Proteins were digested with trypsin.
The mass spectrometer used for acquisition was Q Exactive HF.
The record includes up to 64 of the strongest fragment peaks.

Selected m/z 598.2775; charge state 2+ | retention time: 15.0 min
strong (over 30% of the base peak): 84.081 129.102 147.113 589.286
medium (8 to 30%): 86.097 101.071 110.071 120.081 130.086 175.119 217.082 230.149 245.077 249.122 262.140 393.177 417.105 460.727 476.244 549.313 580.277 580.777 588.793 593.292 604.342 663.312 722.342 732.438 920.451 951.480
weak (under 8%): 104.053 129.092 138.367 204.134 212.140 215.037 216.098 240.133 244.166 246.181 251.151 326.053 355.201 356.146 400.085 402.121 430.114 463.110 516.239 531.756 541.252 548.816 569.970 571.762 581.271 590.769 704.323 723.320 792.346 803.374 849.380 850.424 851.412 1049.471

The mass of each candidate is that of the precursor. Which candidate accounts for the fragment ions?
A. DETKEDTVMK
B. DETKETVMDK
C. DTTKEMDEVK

Answer: B

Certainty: 0.99
What each peak is:
m/z 84.081: Imm-K-NH3
m/z 104.053: Imm-M
m/z 129.102: y1-H2O
m/z 130.086: y1-NH3
m/z 147.113: y1
m/z 217.082: a2
m/z 245.077: b2
m/z 262.140: y2
m/z 393.177: y3
m/z 476.244: y8²⁺
m/z 531.756: y9-H2O²⁺
m/z 593.292: y5
m/z 704.323: b6
m/z 722.342: y6
m/z 803.374: b7
m/z 850.424: y7
m/z 951.480: y8